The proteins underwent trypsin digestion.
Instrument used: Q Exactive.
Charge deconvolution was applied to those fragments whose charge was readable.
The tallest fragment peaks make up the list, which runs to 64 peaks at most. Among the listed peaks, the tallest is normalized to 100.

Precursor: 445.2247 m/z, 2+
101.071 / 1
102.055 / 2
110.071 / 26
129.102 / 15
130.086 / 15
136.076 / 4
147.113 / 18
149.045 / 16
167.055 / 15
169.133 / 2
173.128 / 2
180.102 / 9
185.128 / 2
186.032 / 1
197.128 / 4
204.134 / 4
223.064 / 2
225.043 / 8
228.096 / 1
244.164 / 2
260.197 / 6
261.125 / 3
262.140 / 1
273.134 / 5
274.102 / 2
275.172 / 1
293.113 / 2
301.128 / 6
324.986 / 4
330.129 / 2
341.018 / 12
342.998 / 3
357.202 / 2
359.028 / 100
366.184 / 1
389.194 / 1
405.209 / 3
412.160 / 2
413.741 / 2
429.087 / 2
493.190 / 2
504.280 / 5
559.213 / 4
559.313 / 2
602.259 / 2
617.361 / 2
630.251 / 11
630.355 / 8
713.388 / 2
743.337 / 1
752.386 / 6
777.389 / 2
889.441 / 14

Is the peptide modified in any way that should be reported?
Modifications to report: none.

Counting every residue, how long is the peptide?
Length: 7 residues.

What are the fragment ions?
y1 +K at 147.113, y2 +I at 260.197, y6 at 752.386, b2 +HY at 301.128, b4 +EE at 559.213, b5 +A at 630.251, b6 +I at 743.337, y1-18 at 129.102, y1-17 at 130.086, b3-18 at 412.160, a2 at 273.134, a5 at 602.259, p at 889.441, int(EEA) at 330.129, int(YEEA) at 493.190, Imm-E at 102.055, Imm-H at 110.071, Imm-Y at 136.076

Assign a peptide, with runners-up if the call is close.
HYEEAIK (fairly confident)